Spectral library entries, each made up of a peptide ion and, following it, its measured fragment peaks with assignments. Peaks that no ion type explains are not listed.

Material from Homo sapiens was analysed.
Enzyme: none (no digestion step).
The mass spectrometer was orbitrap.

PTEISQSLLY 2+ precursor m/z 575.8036
84.045: 5 E-H2O immonium
86.097: 100 L/I immonium
136.076: 48 Y immonium
173.128: 3 internal-IS-CO
182.081: 44 y1
201.124: 4 internal-IS
216.098: 4 internal-SQ
243.134: 3 internal-EI
277.155: 8 y2-H2O
295.165: 24 y2
310.139: 5 b3-H2O
328.151: 12 b3
413.239: 4 a4
441.235: 16 b4
510.256: 7 b5-H2O
528.266: 7 b5
623.339: 5 y5
638.318: 3 b6-H2O
656.324: 7 b6
725.347: 61 b7-H2O
743.359: 26 b7
828.445: 4 a8
838.428: 13 b8-H2O
856.441: 6 b8
Est. probability: 99%

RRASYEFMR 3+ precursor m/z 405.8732
102.055: 2 E immonium
104.053: 2 M immonium
120.081: 3 F immonium
136.076: 7 Y immonium
157.108: 1 b2(2+)
158.092: 1 y1-NH3
175.119: 4 y1
306.160: 1 y2
399.871: 1 precursor-H2O(3+)
400.200: 2 precursor-NH3(3+)
453.227: 4 y3
454.255: 3 b4-NH3
564.260: 1 y4-H2O
582.272: 4 y4
617.316: 2 b5-NH3
735.389: 1 a6
745.333: 1 y5
763.384: 6 b6
882.457: 2 a7
910.453: 5 b7
1013.498: 2 a8
1041.494: 2 b8
1059.504: 4 y8
1215.604: 100 precursor
Est. probability: 99%

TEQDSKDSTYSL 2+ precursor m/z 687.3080
102.055: 5 E immonium
132.102: 22 y1
136.076: 100 Y immonium
201.124: 27 y2-H2O
203.103: 54 a2
219.134: 78 y2
231.098: 49 b2
237.124: 7 internal-TY-CO
244.093: 8 internal-QD
251.102: 12 internal-YS
265.118: 9 internal-TY
359.157: 6 b3
382.197: 6 y3
804.336: 6 b7
873.353: 5 b8-H2O
891.367: 9 b8
900.429: 16 y8
974.403: 26 b9-H2O
992.414: 22 b9
1015.465: 23 y9
1125.508: 24 y10-H2O
1126.491: 25 y10-NH3
1143.510: 21 y10
1155.475: 12 b10
1242.518: 4 b11
Est. probability: 99%